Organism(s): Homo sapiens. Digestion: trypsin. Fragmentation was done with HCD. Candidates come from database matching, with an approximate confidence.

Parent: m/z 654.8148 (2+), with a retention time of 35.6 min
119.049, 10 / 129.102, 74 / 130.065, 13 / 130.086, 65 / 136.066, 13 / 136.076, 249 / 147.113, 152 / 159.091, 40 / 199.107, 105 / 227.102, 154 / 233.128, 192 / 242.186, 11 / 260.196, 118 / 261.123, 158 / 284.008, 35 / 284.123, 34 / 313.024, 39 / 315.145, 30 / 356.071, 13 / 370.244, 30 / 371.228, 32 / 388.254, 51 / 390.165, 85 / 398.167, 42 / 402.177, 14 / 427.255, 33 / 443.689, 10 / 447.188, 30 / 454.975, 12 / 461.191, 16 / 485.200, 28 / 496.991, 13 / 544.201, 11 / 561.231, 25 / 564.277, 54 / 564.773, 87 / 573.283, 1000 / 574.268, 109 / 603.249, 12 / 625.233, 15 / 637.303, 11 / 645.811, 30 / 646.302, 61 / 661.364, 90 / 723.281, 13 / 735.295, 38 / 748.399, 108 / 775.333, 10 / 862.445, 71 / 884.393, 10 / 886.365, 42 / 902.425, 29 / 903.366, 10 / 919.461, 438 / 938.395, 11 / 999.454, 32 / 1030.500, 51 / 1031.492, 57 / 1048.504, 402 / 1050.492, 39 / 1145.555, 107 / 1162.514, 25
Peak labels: [(147.113, "y1 +K"), (260.196, "y2 +I"), (388.254, "y3 +Q"), (661.364, "y5 +SW"), (748.399, "y6 +S"), (862.445, "y7 +N"), (919.461, "y8 +G"), (1048.504, "y9 +E"), (1145.555, "y10 +P"), (573.283, "y10++"), (261.123, "b2 +YP"), (390.165, "b3 +E"), (447.188, "b4 +G"), (561.231, "b5 +N"), (735.295, "b7 +SS"), (1162.514, "b10 +WQI"), (129.102, "y1-H2O"), (130.086, "y1-NH3"), (242.186, "y2-H2O"), (370.244, "y3-H2O"), (371.228, "y3-NH3"), (1030.500, "y9-H2O"), (564.277, "y10-H2O++"), (564.773, "y10-NH3++"), (544.201, "b5-NH3"), (903.366, "b8-H2O"), (233.128, "a2"), (645.811, "precursor-H2O++"), (646.302, "precursor-NH3++"), (199.107, "int(PE-CO)"), (227.102, "int(PE)"), (284.123, "int(PEG)"), (315.145, "int(WQ)"), (398.167, "int(PEGN)"), (402.177, "int(SWQ)"), (485.200, "int(PEGNS)"), (136.076, "Imm-Y"), (159.091, "Imm-W")]
Sequence: YPEGNSSWQIK
Match confidence: 99%
Formula: C59H85N15O19
Precursor error: +0.3 ppm
Explained intensity: 88%
Cleavages seen: 10 of 10
Organism: Homo sapiens
Order not fixed by the main ion series: none